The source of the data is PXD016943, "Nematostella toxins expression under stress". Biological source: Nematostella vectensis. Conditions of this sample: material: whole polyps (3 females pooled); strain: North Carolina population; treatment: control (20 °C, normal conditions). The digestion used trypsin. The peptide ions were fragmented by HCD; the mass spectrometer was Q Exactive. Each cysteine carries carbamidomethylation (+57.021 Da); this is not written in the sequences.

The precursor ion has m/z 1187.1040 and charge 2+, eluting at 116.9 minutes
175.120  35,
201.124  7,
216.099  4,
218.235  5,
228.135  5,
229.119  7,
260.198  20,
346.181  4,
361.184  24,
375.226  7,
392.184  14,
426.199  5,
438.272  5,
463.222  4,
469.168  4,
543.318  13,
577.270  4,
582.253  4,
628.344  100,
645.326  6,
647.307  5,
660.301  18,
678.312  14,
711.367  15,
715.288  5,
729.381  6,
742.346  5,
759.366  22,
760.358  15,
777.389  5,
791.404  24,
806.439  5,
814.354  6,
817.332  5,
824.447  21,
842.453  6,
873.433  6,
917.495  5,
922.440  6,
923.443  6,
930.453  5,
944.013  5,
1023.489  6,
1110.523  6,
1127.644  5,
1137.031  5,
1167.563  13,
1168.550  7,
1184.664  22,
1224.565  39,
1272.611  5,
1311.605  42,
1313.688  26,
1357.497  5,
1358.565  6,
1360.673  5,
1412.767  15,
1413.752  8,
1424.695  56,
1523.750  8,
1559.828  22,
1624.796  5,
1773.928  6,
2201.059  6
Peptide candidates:
1) GAGDGELDVFVEGPLGEEKVDIK (confidence 99%)
Mods: none
Precursor mass error: +7.9 ppm
Intensity explained: 20%
Backbone bonds with an ion: 11 of 22
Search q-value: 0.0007
From protein: Calponin-homology (CH) domain-containing protein (NEMVEDRAFT_v1g239614, A7RNL3)
Position in protein: 938-960
Organism: Nematostella vectensis
Neutral mass: 2372.193 Da
Residues the ladder does not order: G1-E6, P14-L15, G16-V20, I22-K23
Fragment matches:
mz,ion
260.20,y2
375.23,y3
469.17,b6-H2O
582.25,b7-H2O
715.29,b8
814.35,b9
842.45,y7-H2O
917.50,y8
944.01,y17^2+
1127.64,y10
1184.66,y11
1313.69,y12
1412.77,y13
1559.83,y14
1773.93,y16